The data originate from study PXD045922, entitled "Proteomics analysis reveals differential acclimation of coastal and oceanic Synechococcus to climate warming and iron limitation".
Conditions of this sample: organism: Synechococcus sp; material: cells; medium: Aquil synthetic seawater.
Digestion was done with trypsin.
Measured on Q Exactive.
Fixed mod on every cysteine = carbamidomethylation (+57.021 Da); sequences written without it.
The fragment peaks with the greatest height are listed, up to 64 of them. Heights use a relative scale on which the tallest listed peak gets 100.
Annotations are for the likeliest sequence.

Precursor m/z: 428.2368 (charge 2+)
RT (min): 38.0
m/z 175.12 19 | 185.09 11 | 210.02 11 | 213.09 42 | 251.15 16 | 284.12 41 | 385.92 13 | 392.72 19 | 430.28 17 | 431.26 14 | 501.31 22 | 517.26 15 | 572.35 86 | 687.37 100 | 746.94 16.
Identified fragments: 175.12 is y1, 185.09 is internal PD-CO, 213.09 is internal PD, 284.12 is b3, 392.72 is y8++, 430.28 is y4, 501.31 is y5, 572.35 is y6, 687.37 is y7
Best hit: APDAAAALR
P(correct): 0.99
Alternative assignments: -
Chemical formula: C36H62N12O12; Precursor error: -2.3 ppm; Matched intensity: 81%; Cleavages seen: 6 of 8